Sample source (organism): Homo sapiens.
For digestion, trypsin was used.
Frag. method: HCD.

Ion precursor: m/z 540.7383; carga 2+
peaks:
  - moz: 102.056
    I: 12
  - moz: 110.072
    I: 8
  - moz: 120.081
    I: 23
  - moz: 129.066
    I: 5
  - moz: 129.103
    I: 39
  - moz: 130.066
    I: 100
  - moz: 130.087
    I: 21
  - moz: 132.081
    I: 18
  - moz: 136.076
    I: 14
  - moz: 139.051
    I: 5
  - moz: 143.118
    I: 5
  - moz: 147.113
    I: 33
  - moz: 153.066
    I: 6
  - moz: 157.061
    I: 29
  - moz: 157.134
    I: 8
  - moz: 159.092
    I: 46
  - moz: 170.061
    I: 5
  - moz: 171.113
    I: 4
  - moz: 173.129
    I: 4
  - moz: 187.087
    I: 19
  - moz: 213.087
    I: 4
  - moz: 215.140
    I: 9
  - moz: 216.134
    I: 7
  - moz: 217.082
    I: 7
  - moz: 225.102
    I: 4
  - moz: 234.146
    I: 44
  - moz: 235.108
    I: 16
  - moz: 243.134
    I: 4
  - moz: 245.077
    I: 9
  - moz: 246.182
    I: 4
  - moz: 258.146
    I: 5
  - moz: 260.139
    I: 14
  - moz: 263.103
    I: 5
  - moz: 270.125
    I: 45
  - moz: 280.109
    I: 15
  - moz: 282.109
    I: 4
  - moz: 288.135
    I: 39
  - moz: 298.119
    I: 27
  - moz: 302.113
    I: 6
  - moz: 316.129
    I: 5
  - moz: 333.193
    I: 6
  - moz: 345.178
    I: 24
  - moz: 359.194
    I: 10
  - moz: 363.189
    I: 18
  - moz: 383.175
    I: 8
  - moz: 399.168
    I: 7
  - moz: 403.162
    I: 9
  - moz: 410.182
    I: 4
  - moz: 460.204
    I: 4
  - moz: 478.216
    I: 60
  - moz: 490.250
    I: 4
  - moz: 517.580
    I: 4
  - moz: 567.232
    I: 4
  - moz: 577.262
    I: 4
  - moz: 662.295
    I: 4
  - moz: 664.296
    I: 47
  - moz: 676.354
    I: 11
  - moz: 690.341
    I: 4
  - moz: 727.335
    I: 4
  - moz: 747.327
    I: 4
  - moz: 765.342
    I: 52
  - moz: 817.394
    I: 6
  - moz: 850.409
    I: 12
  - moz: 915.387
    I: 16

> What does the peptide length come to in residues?
8 amino acid residues.

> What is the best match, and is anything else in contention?
- EWTWDESK - 99%

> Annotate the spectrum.
- y4, 478.216
- y6, 765.342
- y5, 664.296
- immonium W, 159.092
- y2, 234.146
- y1-H2O, 129.103
- a2, 288.135
- y1, 147.113
- b2-H2O, 298.119
- y3-H2O, 345.178
- y1-NH3, 130.087
- y3, 363.189
- a1, 102.056
- int TWD, 403.162
- int DE, 245.077
- y6++, 383.175
- int ES, 217.082
- y2-H2O, 216.134
- b3-H2O, 399.168
- int WD, 302.113
- b2, 316.129
- y4-H2O, 460.204
- y6-H2O, 747.327

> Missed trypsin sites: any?
None.

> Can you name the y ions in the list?
y1, y2, y3, y4, y5 and y6.

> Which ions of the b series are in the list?
b2.